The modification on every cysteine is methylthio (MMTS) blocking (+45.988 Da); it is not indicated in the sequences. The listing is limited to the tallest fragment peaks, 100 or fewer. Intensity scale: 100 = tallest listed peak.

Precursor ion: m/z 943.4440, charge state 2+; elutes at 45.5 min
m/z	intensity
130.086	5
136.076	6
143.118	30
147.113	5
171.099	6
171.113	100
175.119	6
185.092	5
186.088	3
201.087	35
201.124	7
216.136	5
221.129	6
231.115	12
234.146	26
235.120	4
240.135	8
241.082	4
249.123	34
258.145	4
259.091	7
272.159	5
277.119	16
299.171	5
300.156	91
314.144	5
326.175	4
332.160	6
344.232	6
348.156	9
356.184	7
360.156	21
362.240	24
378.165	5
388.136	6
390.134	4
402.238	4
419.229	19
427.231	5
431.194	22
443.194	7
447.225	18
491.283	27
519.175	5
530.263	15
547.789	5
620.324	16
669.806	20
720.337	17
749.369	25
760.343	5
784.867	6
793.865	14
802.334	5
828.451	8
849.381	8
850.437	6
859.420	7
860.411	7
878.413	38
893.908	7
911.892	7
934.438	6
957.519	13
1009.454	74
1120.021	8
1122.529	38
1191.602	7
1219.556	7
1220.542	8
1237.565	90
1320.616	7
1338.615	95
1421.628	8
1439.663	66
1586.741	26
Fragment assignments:
y1-NH3+: 130.086
a2+: 143.118
y1+: 147.113
b2+: 171.113
internal AE: 201.087
y2-H2O+: 216.136
internal FT-CO: 221.129
internal FT-H2O: 231.115
y2+: 234.146
internal EK-H2O: 240.135
internal EE-H2O: 241.082
internal FT: 249.123
internal EK: 258.145
internal EE: 259.091
a3+: 272.159
internal EF: 277.119
b3+: 300.156
y3-H2O+: 344.232
internal AEF: 348.156
internal EFT-H2O: 360.156
y3+: 362.240
internal EFT: 378.165
internal EEE: 388.136
internal MEE: 390.134
a4+: 419.229
b4+: 447.225
y4+: 491.283
internal MEEE: 519.175
b5-H2O+: 530.263
y5+: 620.324
y11++: 669.806
y12++: 720.337
y6+: 749.369
y13-H2O++: 784.867
y13++: 793.865
y14-H2O++: 849.381
b8-H2O+: 859.420
b8-NH3+: 860.411
y7+: 878.413
y15++: 893.908
precursor-H2O++: 934.438
y8+: 1009.454
y9+: 1122.529
y10-H2O+: 1219.556
y10-NH3+: 1220.542
y10+: 1237.565
y11+: 1338.615
y12+: 1439.663
y13+: 1586.741
Candidate: VAEFTTN[Deamidated]LMEEEEKSK
Est. probability: 99%
Alternatives: none
Monoisotopic mass: 1884.8663 Da
Intensity explained: 86%
Backbone bonds with an ion: 15 of 15
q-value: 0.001
Neutral mass: 1884.873 Da

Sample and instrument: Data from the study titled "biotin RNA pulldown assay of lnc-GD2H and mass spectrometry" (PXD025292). The biological source of the sample is Mus musculus. Proteolysis was carried out with trypsin. MS used: Q Exactive.